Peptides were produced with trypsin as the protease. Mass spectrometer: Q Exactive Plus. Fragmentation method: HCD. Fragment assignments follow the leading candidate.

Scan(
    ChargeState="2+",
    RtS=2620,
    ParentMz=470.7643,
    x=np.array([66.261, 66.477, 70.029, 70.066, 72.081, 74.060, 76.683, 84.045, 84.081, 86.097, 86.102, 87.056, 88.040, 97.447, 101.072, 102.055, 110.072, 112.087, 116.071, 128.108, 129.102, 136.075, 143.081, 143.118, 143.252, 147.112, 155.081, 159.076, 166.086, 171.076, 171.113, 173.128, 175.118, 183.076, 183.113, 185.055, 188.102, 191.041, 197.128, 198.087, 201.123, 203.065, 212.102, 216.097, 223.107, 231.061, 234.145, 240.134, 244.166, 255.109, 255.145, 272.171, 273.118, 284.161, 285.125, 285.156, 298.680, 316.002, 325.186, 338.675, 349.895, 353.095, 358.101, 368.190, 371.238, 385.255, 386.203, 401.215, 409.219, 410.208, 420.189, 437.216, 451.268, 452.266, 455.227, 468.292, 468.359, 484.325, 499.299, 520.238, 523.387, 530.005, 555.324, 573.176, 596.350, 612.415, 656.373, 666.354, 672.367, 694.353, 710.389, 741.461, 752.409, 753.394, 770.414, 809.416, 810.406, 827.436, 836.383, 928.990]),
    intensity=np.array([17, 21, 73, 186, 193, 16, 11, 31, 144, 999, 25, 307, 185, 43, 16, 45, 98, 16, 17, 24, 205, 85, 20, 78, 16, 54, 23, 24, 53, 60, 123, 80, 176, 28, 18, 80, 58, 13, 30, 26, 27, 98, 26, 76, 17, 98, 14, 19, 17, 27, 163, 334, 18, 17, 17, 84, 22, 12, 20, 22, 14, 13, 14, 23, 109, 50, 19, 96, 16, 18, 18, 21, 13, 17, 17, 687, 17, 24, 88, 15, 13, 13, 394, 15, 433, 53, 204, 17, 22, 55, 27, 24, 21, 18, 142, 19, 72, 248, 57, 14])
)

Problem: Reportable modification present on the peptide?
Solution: No, there is none to report.

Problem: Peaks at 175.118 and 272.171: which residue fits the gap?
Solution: The spacing comes out at 97.053. That corresponds to proline (P), residue mass 97.053.

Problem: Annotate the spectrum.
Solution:
- y(1)+, 175.118
- y(2)+, 272.171
- y(3)+, 371.238
- y(4)+, 468.292
- y(5)+, 555.324
- y(6)+, 656.373
- y(7)+, 770.414
- y(8)+, 827.436
- b(2)+, 171.113
- b(3)+, 285.156
- b(4)+, 386.203
- y(2)-NH3+, 255.145
- y(4)-NH3+, 451.268
- y(7)-H2O+, 752.409
- y(7)-NH3+, 753.394
- y(8)-NH3+, 810.406
- b(4)-H2O+, 368.190
- b(5)-H2O+, 455.227
- a(2)+, 143.118
- internal NT-CO, 188.102
- internal PV, 197.128
- internal NT-H2O, 198.087
- internal NT, 216.097
- internal GNT-H2O, 255.109
- internal GNT, 273.118
- internal SPV, 284.161
- imm P, 70.066
- imm V, 72.081
- imm T, 74.060
- imm L/I, 86.097
- imm N, 87.056
- imm R-NH3, 112.087

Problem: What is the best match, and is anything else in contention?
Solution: LGNTSPVPR, 99%